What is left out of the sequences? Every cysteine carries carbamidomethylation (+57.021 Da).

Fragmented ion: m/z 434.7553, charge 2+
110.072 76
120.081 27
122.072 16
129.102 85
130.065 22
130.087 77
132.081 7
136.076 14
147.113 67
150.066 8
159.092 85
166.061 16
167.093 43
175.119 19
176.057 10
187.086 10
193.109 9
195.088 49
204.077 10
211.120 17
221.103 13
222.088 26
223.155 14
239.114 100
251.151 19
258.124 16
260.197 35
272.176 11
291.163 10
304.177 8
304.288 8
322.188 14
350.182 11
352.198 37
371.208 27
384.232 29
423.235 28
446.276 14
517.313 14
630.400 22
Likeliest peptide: THLAWLK 99%
Calculated mass: 867.4967 Da | Precursor mass error: -0.7 ppm | Share of listed intensity explained: 70% | Backbone bonds with an ion: 6 of 6 | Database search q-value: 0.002 | Residues whose order the peaks leave open: none
Identified fragments: b2 = 239.114, y1-H2O = 129.102, W immonium = 159.092, y1-NH3 = 130.087, H immonium = 110.072, y1 = 147.113, b3 = 352.198, y2 = 260.197, y6++ = 384.232, b4 = 423.235, internal LAW = 371.208, y5 = 630.400, internal HL = 251.151, a2 = 211.120, internal AW = 258.124, y4 = 517.313, internal HL-CO = 223.155, y3 = 446.276, internal HLA = 322.188, b2-H2O = 221.103

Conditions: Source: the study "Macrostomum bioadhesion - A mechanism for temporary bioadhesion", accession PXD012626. Sampled organism(s): Macrostomum lignano. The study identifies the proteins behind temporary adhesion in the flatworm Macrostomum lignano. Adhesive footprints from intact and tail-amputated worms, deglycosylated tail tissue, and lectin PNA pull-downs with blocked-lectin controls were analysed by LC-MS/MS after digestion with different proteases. The sample: strain: DV1. Proteins were proteolysed with trypsin. Instrument and fragmentation method: Q Exactive, HCD.